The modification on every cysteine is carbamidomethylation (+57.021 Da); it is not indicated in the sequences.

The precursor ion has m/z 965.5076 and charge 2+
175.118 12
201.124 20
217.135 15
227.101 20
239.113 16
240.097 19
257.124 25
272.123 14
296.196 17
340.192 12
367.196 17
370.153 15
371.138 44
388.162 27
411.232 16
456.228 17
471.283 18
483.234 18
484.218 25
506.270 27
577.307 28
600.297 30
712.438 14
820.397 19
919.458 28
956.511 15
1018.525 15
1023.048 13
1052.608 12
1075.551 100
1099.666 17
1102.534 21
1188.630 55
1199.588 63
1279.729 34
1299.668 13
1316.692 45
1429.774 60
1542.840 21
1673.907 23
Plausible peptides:
1) QQMILQIGVVNEAPFSR [highly likely]
Modified residues: none | Theoretical neutral mass: 1929.0142 Da | Bond coverage: 12 of 16 | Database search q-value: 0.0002 | Source protein: Desmocollin-2 (DSC2, Q02487) | Protein positions: 429-445 | Species: Homo sapiens | Residues whose order the peaks leave open: N11-E12, P14-S16
Peak labels:
y1	175.118
y4	506.270
y5	577.307
y7	820.397
y8	919.458
y9	1018.525
y10	1075.551
y11	1188.630
y12	1316.692
y13	1429.774
y14	1542.840
y15	1673.907
b2	257.124
b3	388.162
y12-NH3	1299.668
b2-H2O	239.113
b2-NH3	240.097
b3-H2O	370.153
b3-NH3	371.138
b4-H2O	483.234
b4-NH3	484.218
precursor-H2O++	956.511

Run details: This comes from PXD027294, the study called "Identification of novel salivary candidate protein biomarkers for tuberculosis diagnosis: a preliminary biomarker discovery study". The sample originates from Homo sapiens. Sample details: material: saliva. Proteolysis: trypsin. The measurements used Q Exactive as the mass spectrometer and HCD for fragmentation.